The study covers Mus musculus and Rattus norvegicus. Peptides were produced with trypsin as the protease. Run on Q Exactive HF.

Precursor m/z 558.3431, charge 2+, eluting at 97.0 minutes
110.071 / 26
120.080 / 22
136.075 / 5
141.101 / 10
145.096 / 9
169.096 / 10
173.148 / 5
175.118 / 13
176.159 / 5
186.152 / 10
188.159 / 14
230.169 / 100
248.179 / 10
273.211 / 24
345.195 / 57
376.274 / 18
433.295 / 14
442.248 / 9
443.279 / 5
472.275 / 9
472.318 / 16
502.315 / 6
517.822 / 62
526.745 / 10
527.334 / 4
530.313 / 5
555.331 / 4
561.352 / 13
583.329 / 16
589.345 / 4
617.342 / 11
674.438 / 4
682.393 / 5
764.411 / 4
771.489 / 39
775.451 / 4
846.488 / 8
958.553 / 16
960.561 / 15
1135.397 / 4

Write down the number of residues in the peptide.
Length: 7 residues.

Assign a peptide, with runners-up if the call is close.
(+229.16)-DPGAIGK(+229.16)
Certainty: probable

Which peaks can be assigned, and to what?
230.169 whole tag | 345.195 b1 | 376.274 y1 | 433.295 y2 | 442.248 b2 | 674.438 y5 | 771.489 y6

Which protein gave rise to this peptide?
Caspase-6 (Casp6, O35397, Rattus norvegicus), residues 249 to 255.

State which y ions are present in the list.
y1, y2, y5 and y6.

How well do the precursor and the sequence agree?
Computed m/z 558.3449, giving -3.2 ppm error.

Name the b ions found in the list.
b1 and b2.